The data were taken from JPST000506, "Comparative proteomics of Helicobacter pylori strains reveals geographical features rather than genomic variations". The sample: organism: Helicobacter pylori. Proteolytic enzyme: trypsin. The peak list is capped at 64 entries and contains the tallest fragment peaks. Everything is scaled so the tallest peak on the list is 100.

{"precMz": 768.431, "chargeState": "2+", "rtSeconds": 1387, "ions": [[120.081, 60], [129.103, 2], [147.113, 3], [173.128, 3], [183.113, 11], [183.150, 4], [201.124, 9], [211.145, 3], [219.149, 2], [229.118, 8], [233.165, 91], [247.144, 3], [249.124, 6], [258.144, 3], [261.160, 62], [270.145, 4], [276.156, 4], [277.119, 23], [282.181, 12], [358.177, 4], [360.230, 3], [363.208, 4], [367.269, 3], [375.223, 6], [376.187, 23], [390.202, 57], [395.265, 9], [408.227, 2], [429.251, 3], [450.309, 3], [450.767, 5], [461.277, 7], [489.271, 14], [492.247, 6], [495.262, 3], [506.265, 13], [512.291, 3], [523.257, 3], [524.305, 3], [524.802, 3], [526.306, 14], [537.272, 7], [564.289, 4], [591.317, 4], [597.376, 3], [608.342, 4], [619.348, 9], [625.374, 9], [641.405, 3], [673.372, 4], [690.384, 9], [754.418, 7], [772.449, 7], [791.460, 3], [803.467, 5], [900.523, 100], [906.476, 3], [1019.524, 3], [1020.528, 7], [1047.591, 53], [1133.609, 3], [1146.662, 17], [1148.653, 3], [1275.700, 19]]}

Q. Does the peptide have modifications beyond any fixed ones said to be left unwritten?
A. No.

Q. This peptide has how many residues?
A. It has 13 residues.

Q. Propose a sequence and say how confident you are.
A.
1. LFEVFPLALMVEK: 99%

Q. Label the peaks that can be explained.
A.
120.08,imm F
129.10,y1-H2O
147.11,y1
183.15,int PL-CO
201.12,int EV-CO
211.15,int PL
219.15,int VF-CO
229.12,int EV
233.17,a2
247.14,int VF
249.12,int FE-CO
258.14,y2-H2O
261.16,b2
276.16,y2
277.12,int FE
282.18,int PLA
358.18,int FEV-H2O
375.22,y3
376.19,int FEV
390.20,b3
395.27,int PLAL
429.25,int FPLA
450.77,y8++
461.28,a4
489.27,b4
506.27,y4
523.26,int FEVF
524.31,y9++
524.80,y9++ iso1
526.31,int PLALM
619.35,y5
625.37,int PLALMV
690.38,y6
803.47,y7
900.52,y8
1047.59,y9
1146.66,y10
1275.70,y11

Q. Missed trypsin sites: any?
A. No.

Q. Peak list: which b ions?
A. b2, b3 and b4.

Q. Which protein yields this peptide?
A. Fructose-1,6-bisphosphatase class 1 (fbp, O25936, Helicobacter pylori), residues 230 to 242.